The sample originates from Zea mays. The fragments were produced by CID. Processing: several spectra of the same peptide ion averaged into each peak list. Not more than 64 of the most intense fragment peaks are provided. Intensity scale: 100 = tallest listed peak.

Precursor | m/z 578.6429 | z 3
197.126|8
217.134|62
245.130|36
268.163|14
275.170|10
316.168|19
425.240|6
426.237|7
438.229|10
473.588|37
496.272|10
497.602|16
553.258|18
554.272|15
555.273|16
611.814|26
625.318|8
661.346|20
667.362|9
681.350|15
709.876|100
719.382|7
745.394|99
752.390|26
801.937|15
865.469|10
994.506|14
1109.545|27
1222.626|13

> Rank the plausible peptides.
1. MIAPVIDELAKDYAGK [99%]

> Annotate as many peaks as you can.
int(PV) (197.126) | a2 (217.134) | b2 (245.130) | int(APV) (268.163) | y3 (275.170) | b3 (316.168) | int(PVID) (425.240) | y4 (438.229) | y13+++ (473.588) | y5 (553.258) | int(PVIDE) (554.272) | y10++ (555.273) | y11++ (611.814) | y12++ (661.346) | int(PVIDEL) (667.362) | y6 (681.350) | y13++ (709.876) | y14++ (745.394) | y7 (752.390) | y15++ (801.937) | y8 (865.469) | y9 (994.506) | y10 (1109.545) | y11 (1222.626)